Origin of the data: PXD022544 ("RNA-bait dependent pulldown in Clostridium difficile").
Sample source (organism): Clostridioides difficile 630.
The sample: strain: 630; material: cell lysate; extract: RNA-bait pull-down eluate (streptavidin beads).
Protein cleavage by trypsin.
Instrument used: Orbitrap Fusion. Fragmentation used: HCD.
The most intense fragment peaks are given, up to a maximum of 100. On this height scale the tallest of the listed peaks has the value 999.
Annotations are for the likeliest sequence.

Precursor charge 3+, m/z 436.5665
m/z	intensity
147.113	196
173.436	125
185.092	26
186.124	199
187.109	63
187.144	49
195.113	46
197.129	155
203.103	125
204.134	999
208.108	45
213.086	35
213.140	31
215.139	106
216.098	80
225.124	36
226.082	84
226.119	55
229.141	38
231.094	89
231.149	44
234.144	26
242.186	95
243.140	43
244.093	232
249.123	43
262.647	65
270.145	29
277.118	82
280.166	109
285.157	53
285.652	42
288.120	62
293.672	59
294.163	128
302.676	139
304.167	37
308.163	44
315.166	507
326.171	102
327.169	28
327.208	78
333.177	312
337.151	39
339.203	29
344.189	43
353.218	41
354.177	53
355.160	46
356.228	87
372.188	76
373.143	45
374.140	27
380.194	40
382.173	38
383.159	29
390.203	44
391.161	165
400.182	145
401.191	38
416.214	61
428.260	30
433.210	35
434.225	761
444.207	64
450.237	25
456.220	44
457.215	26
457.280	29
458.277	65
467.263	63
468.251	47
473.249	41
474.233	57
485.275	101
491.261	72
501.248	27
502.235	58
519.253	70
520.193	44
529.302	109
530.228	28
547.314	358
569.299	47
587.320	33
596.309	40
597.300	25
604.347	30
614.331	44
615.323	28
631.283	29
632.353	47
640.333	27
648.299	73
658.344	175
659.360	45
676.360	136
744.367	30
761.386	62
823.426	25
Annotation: y1 147.11 | y2 204.13 | y3 333.18 | y4 434.23 | y5 547.31 | y6 676.36 | y7 823.43 | b2 242.19 | b3 356.23 | b4 485.28 | b4^2 243.14 | b6 761.39 | y2-H2O 186.12 | y2-NH3 187.11 | y3-H2O 315.17 | y4-H2O 416.21 | y5-H2O 529.30 | y6-H2O 658.34 | b3-NH3 339.20 | b4-H2O 467.26 | b4-NH3 468.25 | b5-H2O 614.33 | b5-NH3 615.32 | b5-NH3^2 308.16 | b6-NH3 744.37 | b6-H2O^2 372.19 | a4 457.28 | internal-LT-CO 187.14 | internal-LT-H2O 197.13 | internal-LT 215.14 | internal-NE-CO 216.10 | internal-NE-H2O 226.08 | internal-NE 244.09 | internal-EF-CO 249.12 | internal-EF 277.12 | internal-TEG 288.12 | internal-FEL 390.20 | internal-NEF 391.16 | internal-KNEF 519.25
Hits:
- LKNEFELTEGK, 99%
PTMs: none; Calculated monoisotopic mass: 1306.6769 Da; Mass error: +0.6 ppm; Source protein: Heat shock protein 90 (Heat shock protein HtpG)(High temperature protein G) (htpG, Q18D10); Taxon: Clostridioides difficile; Residues whose order the peaks leave open: L1-K2